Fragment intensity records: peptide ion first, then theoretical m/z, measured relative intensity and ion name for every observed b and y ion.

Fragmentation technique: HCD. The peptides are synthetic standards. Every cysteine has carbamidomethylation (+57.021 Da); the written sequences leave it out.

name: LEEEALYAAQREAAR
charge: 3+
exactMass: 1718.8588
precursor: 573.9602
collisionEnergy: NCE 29
mass: [175.119,243.134,372.177,401.220,436.738,518.270,574.812,610.331,674.852,739.373,803.895]
I: [0.020,0.200,0.030,0.020,0.050,0.150,0.160,0.250,0.280,1.000,0.320]
annotation: ["y1","b2","b3","y7++","y8++","y9++","y10++","y11++","y12++","y13++","y14++"]

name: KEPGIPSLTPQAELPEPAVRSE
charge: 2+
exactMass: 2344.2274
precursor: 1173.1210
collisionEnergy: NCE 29
mass: [258.145,355.198,391.194,412.219,490.262,525.303,622.356,658.352,711.865,822.472,884.447,910.973,923.520,967.515,997.531,1044.552,1109.073,1126.574,1197.611,1422.722,1523.770]
I: [0.164,0.036,0.036,0.036,0.018,1.000,0.018,0.273,0.055,0.073,0.309,0.382,0.127,0.036,0.127,0.746,0.055,0.055,0.036,0.200,0.036]
annotation: ["b2","b3","y3","b4","y4","b5","b6","y6","y13++","b8","y8","y17++","b9","y18++","y9","y20++","y21++","y10","y11","y13","y14"]

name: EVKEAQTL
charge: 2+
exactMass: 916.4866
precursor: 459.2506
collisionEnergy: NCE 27
mass: [132.102,229.118,233.150,357.213,361.208,393.703,432.245,486.256,557.293,685.352,689.383,786.399,788.451]
I: [0.710,0.100,1.000,0.030,0.030,0.050,0.050,0.050,0.090,0.300,0.430,0.160,0.030]
annotation: ["y1","b2","y2","b3","y3","b7++","y4","b4","b5","b6","y6","b7","y7"]

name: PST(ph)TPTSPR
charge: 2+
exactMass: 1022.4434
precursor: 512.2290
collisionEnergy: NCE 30
mass: [185.092,272.172,279.156,329.680,366.106,460.251,467.154,557.304,658.352,926.398]
I: [0.340,0.090,0.420,0.050,0.180,0.070,0.050,1.000,0.250,0.130]
annotation: ["b2","y2","y5++","y6++","b3","y4","b4","y5","y6","y8"]

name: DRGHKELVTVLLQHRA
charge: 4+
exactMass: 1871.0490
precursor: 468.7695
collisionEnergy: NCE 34
mass: [192.111,233.611,246.156,256.140,272.135,297.659,312.682,346.189,362.180,369.224,383.215,418.722,466.216,511.274,518.780,568.315,594.311,624.358,624.857,681.399,737.442,836.510,935.506,937.558,1036.626]
I: [0.050,0.020,0.100,0.030,0.030,0.260,0.100,0.040,0.210,0.090,0.550,0.160,0.300,1.000,0.580,0.590,0.050,0.690,0.220,0.020,0.270,0.070,0.030,0.080,0.020]
annotation: ["y3++","b4++","y2","y4++","b2","b5++","y5++","b9+++","b6++","y6++","y3","b7++","b4","y4","b9++","b10++","b5","y5","b11++","b12++","y6","y7","b8","y8","y9"]